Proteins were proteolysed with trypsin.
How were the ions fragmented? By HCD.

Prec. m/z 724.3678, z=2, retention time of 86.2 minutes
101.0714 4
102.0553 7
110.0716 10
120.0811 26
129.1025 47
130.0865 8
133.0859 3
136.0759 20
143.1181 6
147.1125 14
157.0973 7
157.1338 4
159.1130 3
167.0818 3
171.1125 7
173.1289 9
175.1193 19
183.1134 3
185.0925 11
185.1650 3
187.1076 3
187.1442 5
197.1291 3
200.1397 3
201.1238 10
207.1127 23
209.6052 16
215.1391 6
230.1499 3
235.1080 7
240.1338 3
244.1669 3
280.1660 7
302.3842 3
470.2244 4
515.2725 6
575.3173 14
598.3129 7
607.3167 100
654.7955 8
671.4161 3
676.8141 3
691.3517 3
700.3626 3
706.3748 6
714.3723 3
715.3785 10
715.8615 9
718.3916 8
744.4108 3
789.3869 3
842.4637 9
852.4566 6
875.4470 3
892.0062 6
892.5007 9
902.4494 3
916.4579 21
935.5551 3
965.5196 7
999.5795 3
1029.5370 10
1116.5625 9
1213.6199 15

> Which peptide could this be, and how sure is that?
SFPSLGDLM[Oxidation]SHLK, near certain, 99%

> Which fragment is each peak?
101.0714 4 unassigned
102.0553 7 unassigned
110.0716 10 Imm-H
120.0811 26 Imm-F
129.1025 47 y1-H2O
130.0865 8 y1-NH3
133.0859 3 unassigned
136.0759 20 unassigned
143.1181 6 int(LG-CO)
147.1125 14 y1
157.0973 7 int(PS-CO)
157.1338 4 unassigned
159.1130 3 unassigned
167.0818 3 int(PS-H2O)
171.1125 7 int(LG)
173.1289 9 int(SL-CO)
175.1193 19 unassigned
183.1134 3 int(SL-H2O)
185.0925 11 int(PS)
185.1650 3 unassigned
187.1076 3 unassigned
187.1442 5 unassigned
197.1291 3 unassigned
200.1397 3 unassigned
201.1238 10 int(SL)
207.1127 23 a2
209.6052 16 unassigned
215.1391 6 unassigned
230.1499 3 unassigned
235.1080 7 b2
240.1338 3 unassigned
244.1669 3 unassigned
280.1660 7 unassigned
302.3842 3 unassigned
470.2244 4 int(PSLGD)
515.2725 6 y9++
575.3173 14 y11-CH4SO++
598.3129 7 y11-H2O++
607.3167 100 y11++
654.7955 8 unassigned
671.4161 3 unassigned
676.8141 3 unassigned
691.3517 3 unassigned
700.3626 3 unassigned
706.3748 6 unassigned
714.3723 3 unassigned
715.3785 10 unassigned
715.8615 9 precursor-NH3++
718.3916 8 unassigned
744.4108 3 y6
789.3869 3 unassigned
842.4637 9 unassigned
852.4566 6 y8-CH4SO
875.4470 3 unassigned
892.0062 6 unassigned
892.5007 9 unassigned
902.4494 3 unassigned
916.4579 21 y8
935.5551 3 unassigned
965.5196 7 unassigned
999.5795 3 unassigned
1029.5370 10 y9
1116.5625 9 y10
1213.6199 15 y11

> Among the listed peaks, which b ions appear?
b2.